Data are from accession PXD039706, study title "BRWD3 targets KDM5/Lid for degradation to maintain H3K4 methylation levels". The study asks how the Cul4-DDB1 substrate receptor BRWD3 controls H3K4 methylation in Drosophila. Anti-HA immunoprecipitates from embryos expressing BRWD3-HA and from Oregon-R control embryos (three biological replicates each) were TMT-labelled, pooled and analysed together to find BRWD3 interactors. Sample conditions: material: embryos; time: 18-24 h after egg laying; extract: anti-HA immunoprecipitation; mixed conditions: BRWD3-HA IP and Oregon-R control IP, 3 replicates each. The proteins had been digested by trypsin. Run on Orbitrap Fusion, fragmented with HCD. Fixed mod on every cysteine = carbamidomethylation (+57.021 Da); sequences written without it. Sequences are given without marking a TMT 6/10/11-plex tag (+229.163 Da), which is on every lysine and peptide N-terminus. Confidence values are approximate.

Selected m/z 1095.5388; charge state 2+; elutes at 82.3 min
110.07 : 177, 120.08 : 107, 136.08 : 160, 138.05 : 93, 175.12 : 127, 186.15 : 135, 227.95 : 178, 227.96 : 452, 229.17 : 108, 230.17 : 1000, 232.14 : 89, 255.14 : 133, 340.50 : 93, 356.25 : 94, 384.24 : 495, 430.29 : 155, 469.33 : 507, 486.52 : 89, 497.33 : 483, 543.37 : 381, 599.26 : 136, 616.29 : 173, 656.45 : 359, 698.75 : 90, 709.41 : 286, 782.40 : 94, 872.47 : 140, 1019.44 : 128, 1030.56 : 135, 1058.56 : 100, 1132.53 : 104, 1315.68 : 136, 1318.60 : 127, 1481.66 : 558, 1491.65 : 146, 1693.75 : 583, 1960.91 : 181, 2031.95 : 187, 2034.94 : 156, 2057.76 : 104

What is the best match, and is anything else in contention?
{"PGLPDYWLSGMQPSCPR": "99%"}

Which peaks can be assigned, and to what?
136.08 imm Y, 175.12 y1, 230.17 tag ion, 255.14 y2-NH3, 356.25 a2, 384.24 b2, 469.33 a3, 497.33 b3, 599.26 y5-NH3, 616.29 y5, 709.41 b5, 872.47 b6, 1019.44 y9, 1030.56 a7, 1058.56 b7, 1315.68 b10, 1318.60 y11, 1481.66 y12, 1693.75 y14

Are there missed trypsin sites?
The peptide contains none.

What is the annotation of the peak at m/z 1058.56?
For m/z 1058.56, the assignment is b7: the first 7 residues (PGLPDYW), charge 1+.

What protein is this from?
Uninflatable, isoform C (uif, E1JHA6), residues 1168 to 1184.